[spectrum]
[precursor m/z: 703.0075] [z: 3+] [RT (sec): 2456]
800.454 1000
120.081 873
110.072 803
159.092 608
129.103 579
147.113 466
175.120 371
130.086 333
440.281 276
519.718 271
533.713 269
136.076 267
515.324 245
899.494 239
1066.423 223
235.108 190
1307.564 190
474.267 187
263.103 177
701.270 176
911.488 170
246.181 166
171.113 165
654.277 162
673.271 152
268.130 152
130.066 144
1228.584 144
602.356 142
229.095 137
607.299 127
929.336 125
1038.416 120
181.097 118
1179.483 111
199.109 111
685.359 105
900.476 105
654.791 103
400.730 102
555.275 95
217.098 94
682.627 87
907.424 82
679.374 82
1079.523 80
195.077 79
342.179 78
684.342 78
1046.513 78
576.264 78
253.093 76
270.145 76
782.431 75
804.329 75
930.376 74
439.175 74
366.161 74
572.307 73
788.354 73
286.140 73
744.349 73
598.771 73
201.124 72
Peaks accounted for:
147.113 y1
515.324 y5
602.356 y6
800.454 y8
400.730 y8^2+
263.103 b2
701.270 b5
1066.423 b8
533.713 b8^2+
1307.564 b10
129.103 y1-H2O
130.086 y1-NH3
201.124 y4-NH3^2+
911.488 y9-NH3
235.108 a2
673.271 a5
171.113 internal-PT-CO
181.097 internal-PT-H2O
199.109 internal-PT
253.093 internal-DH
268.130 internal-PTS-H2O
286.140 internal-PTS
366.161 internal-HPM
439.175 internal-WDH
607.299 internal-PMHLQ
110.072 H immonium
120.081 F immonium
159.092 W immonium
Sequence: FDWDHPMHLQPTSPSAIK
Confidence in the match: 60%
Alternative assignments: FDWDHPMHLQPTSPTAVK (prob. 30%)
Different peptides fit this precursor.
Measured neutral mass: 2106.001 Da

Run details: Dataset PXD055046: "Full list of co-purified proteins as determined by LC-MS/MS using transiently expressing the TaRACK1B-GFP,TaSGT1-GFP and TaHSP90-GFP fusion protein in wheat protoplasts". The sample material stems from Triticum aestivum. Recorded for this sample: material: protoplasts; genotype: transient expression of TaSGT1-GFP; treatment: bait TaSGT1-GFP; time: 16 h after transfection; extract: immunoprecipitation eluate. The digest was prepared with trypsin. The method of fragmentation was HCD.